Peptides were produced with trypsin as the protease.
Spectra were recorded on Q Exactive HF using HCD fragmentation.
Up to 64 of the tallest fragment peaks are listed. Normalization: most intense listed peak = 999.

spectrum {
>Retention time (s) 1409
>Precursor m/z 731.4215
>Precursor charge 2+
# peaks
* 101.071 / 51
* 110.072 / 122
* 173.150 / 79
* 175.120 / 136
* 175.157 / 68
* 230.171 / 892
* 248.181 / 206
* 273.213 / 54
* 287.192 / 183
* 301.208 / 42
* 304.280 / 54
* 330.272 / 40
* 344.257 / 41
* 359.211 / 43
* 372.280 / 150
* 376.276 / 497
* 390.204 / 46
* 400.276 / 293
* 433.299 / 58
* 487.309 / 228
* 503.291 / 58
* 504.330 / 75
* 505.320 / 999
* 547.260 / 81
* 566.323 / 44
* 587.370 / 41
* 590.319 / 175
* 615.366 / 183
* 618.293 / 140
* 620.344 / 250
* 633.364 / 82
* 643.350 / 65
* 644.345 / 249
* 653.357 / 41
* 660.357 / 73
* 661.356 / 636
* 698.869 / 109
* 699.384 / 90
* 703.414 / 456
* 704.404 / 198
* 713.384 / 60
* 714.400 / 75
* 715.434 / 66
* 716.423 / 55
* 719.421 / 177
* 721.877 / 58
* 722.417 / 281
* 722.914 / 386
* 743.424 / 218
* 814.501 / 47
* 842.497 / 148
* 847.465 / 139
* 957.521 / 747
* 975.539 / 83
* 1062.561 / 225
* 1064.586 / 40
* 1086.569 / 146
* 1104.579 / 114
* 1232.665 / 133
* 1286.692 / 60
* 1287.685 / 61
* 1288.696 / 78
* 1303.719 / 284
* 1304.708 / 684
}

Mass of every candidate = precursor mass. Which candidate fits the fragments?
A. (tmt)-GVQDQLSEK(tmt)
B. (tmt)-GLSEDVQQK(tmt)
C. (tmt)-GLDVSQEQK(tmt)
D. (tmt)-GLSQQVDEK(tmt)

Best fit: D

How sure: 0.99
Fragment ions:
mz,ion
376.28,y1
505.32,y2
620.34,y3
719.42,y4
847.47,y5
975.54,y6
1062.56,y7
287.19,b1
400.28,b2
487.31,b3
615.37,b4
743.42,b5
842.50,b6
957.52,b7
1086.57,b8
372.28,a2
587.37,a4
715.43,a5
814.50,a6
722.42,precursor-18^2
722.91,precursor-17^2
101.07,immonium Q
230.17,intact tag